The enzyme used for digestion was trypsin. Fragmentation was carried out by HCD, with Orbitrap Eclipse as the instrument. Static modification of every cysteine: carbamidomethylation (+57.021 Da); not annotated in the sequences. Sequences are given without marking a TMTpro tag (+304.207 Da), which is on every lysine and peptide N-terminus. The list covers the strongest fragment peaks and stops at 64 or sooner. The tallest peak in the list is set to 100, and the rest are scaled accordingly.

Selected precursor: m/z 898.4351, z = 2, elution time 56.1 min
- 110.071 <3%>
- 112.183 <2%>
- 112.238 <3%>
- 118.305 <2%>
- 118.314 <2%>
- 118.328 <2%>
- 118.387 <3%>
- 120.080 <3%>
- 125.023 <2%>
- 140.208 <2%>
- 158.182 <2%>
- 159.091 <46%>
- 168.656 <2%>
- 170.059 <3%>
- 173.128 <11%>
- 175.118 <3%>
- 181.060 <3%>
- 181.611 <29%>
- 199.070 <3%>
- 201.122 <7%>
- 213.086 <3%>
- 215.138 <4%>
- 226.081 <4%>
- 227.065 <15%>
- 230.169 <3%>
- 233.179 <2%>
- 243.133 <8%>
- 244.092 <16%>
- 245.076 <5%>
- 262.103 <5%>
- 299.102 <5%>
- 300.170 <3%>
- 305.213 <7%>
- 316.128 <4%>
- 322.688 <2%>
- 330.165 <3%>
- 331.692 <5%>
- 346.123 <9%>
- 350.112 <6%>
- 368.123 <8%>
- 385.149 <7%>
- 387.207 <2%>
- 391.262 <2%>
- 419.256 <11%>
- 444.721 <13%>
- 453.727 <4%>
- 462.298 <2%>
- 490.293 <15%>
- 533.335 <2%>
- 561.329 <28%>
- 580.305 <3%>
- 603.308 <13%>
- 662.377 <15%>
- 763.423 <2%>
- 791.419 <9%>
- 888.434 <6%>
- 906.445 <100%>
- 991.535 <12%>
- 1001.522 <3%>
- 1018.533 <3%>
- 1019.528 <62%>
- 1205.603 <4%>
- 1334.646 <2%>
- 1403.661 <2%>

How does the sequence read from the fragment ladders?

The 2+ precursor at m/z 898.4351 corresponds to a neutral mass of 1794.856 Da.

With a proton (1.007) as the starting point, the b ladder from the N-terminus reads:
b1 419.256: +418.249 = N with the terminal +304.21
b2 490.293: +71.037 = A
b3 561.329: +71.036 = A
b4 662.377: +101.048 = T
b5 791.419: +129.042 = E
b6 906.445: +115.026 = D
b7 1019.528: +113.083 = L/I
b8 1205.603: +186.075 = W
b9 1334.646: +129.043 = E
Final b -> MH+ less water: 443.21 = an unresolved gap

Result: NAATEDLWE<443.21>, incomplete where a mass is shown. Leu and Ile weigh the same, so both are written L.

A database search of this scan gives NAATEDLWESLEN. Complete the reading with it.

SLEN accounts for the 443.21 gap (calc. 443.202).
Calculated mass 1794.860 Da; observed 1794.856 Da.

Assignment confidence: 0.99
Interpreted peaks:
159.091	immonium W
173.128	int(SL-CO)
201.122	int(SL)
215.138	int(LE-CO)
243.133	int(LE)
244.092	y2-H2O
245.076	y2-NH3
262.103	y2
300.170	int(LW)
305.213	cleaved tag
316.128	int(WE)
330.165	int(ESL)
346.123	int(TED)
391.262	a1
419.256	b1
462.298	a2
490.293	b2
533.335	a3
561.329	b3
662.377	b4
763.423	a5
791.419	b5
888.434	b6-H2O
906.445	b6
991.535	a7
1001.522	b7-H2O
1019.528	b7
1205.603	b8
1334.646	b9
1403.661	b10-H2O